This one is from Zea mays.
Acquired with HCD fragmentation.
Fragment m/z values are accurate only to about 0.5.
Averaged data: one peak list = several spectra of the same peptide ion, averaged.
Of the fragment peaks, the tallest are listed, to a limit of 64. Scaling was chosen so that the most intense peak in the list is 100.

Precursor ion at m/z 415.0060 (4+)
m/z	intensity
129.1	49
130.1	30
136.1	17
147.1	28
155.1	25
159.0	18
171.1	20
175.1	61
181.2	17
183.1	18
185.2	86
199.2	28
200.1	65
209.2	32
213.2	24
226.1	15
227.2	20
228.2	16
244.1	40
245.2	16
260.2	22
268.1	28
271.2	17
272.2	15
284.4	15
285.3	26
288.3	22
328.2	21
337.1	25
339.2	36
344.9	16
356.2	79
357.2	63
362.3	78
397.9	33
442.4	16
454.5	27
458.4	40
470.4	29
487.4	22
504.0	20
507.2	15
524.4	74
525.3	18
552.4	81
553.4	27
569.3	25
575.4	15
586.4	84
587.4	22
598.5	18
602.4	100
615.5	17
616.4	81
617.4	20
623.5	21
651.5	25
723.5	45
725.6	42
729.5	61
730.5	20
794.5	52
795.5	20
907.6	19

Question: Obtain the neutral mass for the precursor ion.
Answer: M = (m/z − 1.00728) × 4 = 1655.995 Da.

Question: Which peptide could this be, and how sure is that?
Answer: QRAPVVVIAHQAVLR (prob. 99%)

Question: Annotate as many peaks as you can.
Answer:
- y(1), 175.1
- y(2), 288.3
- y(4), 458.4
- y(5), 586.4
- y(6), 723.5
- y(6)²⁺, 362.3
- y(7), 794.5
- y(7)²⁺, 397.9
- y(8), 907.6
- y(8)²⁺, 454.5
- y(9)²⁺, 504.0
- b(2), 285.3
- b(3), 356.2
- b(4)²⁺, 227.2
- b(5), 552.4
- y(2)-NH3, 271.2
- y(5)-NH3, 569.3
- b(2)-NH3, 268.1
- b(3)-NH3, 339.2
- a(3), 328.2
- a(6), 623.5
- b(6) or y(12)²⁺, 651.5
- y(5) isotope, 587.4
- y(7) isotope, 795.5